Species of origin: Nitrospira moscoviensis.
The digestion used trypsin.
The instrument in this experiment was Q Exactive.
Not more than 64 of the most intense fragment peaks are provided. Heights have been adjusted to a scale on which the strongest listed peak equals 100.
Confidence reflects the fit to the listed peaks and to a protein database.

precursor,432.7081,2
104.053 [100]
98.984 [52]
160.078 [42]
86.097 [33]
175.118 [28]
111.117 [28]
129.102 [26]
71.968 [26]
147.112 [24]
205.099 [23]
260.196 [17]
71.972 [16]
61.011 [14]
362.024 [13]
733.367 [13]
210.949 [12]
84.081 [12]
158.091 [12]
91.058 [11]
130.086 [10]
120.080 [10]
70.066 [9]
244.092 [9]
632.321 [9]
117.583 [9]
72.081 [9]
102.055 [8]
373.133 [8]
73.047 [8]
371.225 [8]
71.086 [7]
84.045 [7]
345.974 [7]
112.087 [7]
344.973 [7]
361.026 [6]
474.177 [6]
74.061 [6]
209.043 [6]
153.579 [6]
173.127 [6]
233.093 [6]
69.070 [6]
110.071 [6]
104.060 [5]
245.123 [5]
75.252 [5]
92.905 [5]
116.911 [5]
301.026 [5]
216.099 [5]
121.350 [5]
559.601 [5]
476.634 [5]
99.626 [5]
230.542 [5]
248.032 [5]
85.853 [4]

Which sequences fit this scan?
- MTNEELK, probability 95%

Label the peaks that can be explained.
Imm-T = 74.061 | Imm-E-H2O = 84.045 | Imm-K-NH3 = 84.081 | Imm-L/I = 86.097 | Imm-E = 102.055 | Imm-M = 104.053 | y1-H2O = 129.102 | y1-NH3 = 130.086 | y1 = 147.112 | a2 = 205.099 | b2 = 233.093 | y2 = 260.196 | y3-H2O = 371.225 | internal NEE = 373.133 | internal TNEE = 474.177 | y5 = 632.321 | y6 = 733.367